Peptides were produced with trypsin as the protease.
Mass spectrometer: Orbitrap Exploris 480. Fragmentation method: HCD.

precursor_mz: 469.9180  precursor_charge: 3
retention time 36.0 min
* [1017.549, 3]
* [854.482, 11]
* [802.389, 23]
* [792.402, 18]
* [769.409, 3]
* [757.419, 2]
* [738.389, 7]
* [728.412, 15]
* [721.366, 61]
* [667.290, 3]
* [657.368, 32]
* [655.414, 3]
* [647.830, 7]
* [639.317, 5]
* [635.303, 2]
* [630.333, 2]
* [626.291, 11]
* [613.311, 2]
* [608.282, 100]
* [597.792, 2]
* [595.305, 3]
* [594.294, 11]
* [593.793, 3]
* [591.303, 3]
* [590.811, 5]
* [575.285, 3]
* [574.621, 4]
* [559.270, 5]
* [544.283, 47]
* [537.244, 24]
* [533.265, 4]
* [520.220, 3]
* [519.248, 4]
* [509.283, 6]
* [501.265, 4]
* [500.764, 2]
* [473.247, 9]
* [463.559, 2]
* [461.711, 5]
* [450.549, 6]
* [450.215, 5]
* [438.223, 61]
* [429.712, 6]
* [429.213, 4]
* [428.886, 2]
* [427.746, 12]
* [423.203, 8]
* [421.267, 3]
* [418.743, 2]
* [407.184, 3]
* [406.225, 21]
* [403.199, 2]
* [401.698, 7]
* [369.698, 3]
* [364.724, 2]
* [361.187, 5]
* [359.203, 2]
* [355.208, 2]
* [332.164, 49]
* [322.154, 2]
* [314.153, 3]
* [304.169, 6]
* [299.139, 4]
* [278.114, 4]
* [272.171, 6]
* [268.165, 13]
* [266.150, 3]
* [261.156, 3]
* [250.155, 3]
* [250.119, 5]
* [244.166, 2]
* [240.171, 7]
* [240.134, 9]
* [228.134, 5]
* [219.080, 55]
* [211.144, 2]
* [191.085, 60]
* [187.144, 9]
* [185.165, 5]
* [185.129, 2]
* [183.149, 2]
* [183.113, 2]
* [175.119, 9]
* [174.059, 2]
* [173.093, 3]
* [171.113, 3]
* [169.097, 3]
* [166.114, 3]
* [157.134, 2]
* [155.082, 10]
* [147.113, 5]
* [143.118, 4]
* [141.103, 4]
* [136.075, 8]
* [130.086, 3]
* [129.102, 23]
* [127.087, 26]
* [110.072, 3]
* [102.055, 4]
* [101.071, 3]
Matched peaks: 147.113 -> y1 +K; 261.156 -> y2 +N; 854.482 -> y7; 427.746 -> y7++; 1017.549 -> y8 +Y; 509.283 -> y8++; 590.811 -> y9++ +Y; 647.830 -> y10++ +N; 228.134 -> b2 +IN; 129.102 -> y1-H2O; 130.086 -> y1-NH3; 418.743 -> y7-H2O++; 500.764 -> y8-NH3++; 639.317 -> y10-NH3++; 136.075 -> imm Y
Top candidate: INYYPPRKDNK
Match confidence: probable, 90%
Monoisotopic mass: 1406.7306 Da | Matched intensity: 10% | Bonds covered: 6 of 10 | Measured neutral mass: 1406.732 Da | Stretches of unproven order: P5-D9
Further peaks fit a co-eluting peptide: M(ox)AIANTM(ox)R, 2+, precursor 470.22. Ions: 175.119 -> y1; 219.080 -> b2; 322.154 -> y2; 332.164 -> b3; 403.199 -> b4; 423.203 -> y3; 537.244 -> y4; 608.282 -> y5; 721.366 -> y6; 792.402 -> y7